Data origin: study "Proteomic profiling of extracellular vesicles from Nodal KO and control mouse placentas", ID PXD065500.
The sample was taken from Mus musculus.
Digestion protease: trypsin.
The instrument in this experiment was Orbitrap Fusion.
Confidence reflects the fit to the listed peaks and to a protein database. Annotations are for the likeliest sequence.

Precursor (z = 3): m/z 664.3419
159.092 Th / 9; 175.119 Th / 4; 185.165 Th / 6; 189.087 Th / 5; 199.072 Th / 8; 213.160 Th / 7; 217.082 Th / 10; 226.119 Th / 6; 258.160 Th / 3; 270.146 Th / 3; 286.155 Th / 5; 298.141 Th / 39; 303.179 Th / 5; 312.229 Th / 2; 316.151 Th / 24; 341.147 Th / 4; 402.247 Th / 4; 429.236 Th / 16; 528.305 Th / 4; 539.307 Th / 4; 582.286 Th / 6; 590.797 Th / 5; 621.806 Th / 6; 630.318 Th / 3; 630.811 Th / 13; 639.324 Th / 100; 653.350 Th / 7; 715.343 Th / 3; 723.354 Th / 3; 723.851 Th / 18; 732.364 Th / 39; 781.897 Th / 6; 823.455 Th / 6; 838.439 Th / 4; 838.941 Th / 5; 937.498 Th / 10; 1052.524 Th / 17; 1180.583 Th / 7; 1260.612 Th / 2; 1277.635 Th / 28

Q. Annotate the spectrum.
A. 159.092 (W immonium) | 175.119 (y1) | 185.165 (internal-VI-CO) | 189.087 (a2) | 199.072 (b2-H2O) | 213.160 (internal-VI) | 217.082 (b2) | 226.119 (internal-PQ) | 286.155 (y2-NH3) | 298.141 (b3-H2O) | 303.179 (y2) | 312.229 (internal-VIV) | 316.151 (b3) | 341.147 (internal-PQD) | 402.247 (y3) | 429.236 (b4) | 528.305 (b5) | 539.307 (y4) | 582.286 (y10-NH3++) | 590.797 (y10++) | 630.318 (y11-H2O++) | 630.811 (y11-NH3++) | 639.324 (y11++) | 653.350 (y5) | 723.354 (y12-H2O++) | 723.851 (y12-NH3++) | 732.364 (y12++) | 781.897 (y13++) | 823.455 (y7) | 838.439 (y14++) | 838.941 (y14++ M+1) | 937.498 (y8) | 1052.524 (y9) | 1180.583 (y10) | 1260.612 (y11-NH3) | 1277.635 (y11)

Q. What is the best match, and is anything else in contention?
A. DTVIVWPQDNGLNHVQR (very high, 99%)

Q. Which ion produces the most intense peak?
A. The ion y11++ accounts for m/z 639.324: the last 11 residues (PQDNGLNHVQR), charge 2+.

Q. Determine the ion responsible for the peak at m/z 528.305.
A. The ion b5 accounts for m/z 528.305: the first 5 residues (DTVIV), charge 1+.

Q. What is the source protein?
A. Diamine oxidase [copper-containing] (Aoc1, Q8JZQ5), residues 712 to 728.